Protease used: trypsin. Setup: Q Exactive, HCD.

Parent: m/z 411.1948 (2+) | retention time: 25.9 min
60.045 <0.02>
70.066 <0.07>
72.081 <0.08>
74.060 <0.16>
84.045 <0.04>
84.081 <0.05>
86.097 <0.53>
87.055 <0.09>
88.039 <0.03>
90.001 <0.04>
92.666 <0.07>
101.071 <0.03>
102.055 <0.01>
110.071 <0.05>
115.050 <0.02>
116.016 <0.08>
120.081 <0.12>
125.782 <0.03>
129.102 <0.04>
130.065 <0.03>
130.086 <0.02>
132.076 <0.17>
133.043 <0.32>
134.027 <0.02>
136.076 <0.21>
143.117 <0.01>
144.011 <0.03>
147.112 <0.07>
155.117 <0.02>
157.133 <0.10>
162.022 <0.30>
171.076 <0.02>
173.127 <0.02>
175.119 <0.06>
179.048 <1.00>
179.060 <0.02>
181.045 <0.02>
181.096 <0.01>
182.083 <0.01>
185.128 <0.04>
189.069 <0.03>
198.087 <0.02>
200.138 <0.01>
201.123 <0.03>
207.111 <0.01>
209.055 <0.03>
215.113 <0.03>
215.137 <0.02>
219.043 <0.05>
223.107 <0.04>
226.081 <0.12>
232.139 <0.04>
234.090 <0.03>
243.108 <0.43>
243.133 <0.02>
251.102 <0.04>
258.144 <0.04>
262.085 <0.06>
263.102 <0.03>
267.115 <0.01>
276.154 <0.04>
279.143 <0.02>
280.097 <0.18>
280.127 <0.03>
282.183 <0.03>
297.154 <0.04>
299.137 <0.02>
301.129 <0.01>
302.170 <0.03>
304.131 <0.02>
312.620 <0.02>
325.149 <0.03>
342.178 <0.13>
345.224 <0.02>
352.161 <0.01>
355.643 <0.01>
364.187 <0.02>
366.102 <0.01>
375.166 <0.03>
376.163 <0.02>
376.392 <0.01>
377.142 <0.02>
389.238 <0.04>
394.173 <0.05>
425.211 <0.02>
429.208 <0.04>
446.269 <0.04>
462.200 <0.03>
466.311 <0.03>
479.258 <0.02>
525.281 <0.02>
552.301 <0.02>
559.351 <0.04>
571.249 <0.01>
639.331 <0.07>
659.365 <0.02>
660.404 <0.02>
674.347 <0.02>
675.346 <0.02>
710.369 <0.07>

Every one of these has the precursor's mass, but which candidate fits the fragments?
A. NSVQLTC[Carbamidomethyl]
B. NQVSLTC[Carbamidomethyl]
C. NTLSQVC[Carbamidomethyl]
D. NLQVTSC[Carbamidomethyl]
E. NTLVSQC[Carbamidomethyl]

Option B. Matched b and y ion counts: 3 for A, 5 for B, 1 for C, 1 for D and 1 for E.

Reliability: high
Labelled peaks:
y1	179.048
imm(L/I)	86.097
b2	243.108
imm(C(cam))	133.043
y2	280.097
imm(T)	74.060
b3	342.178
b2-NH3	226.081
a1	87.055
imm(V)	72.081
y2-H2O	262.085
b4	429.208
imm(Q-NH3)	84.045
a2	215.113
imm(Q)	101.071
b3-NH3	325.149
y3-H2O	375.166
int. SL	201.123
int. SLT	302.170
y4-H2O	462.200
imm(S)	60.045
int. SL-CO	173.127
int. LT	215.137